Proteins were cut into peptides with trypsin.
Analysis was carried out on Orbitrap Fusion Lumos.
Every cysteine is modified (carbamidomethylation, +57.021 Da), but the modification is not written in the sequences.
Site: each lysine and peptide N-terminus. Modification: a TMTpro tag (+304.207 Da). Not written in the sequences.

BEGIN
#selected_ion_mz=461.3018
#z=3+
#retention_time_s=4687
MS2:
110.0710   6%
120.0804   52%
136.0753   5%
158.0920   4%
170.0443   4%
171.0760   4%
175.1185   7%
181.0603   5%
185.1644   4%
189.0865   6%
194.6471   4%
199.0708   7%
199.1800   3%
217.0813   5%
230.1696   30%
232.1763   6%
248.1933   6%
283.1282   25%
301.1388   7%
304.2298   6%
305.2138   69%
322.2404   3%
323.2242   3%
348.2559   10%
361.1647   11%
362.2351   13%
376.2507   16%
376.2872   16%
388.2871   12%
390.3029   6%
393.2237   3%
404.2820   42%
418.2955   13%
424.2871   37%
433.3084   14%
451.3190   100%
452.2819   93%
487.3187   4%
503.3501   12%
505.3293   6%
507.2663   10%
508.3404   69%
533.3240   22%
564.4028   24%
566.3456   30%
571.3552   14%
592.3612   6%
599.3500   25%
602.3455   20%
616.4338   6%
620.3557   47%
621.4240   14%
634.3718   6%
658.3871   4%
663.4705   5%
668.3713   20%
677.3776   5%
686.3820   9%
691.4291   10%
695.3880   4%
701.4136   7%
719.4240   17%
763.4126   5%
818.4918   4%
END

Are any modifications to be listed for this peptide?
The answer is no.

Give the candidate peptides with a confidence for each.
* VESVVIK, very strong, 99%

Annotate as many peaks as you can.
305.21 tag ion | 376.29 a1 | 404.28 b1 | 433.31 y1-18 | 451.32 y1 | 505.33 a2 | 533.32 b2 | 564.40 y2 | 592.36 a3 | 602.35 b3-18 | 620.36 b3 | 663.47 y3 | 691.43 a4 | 701.41 b4-18 | 719.42 b4 | 818.49 b5

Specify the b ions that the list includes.
b1, b2, b3, b4 and b5.

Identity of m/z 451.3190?
Peak at m/z 451.3190, assigned y1: the last residue (K), charge 1+.

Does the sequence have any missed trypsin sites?
Zero missed sites.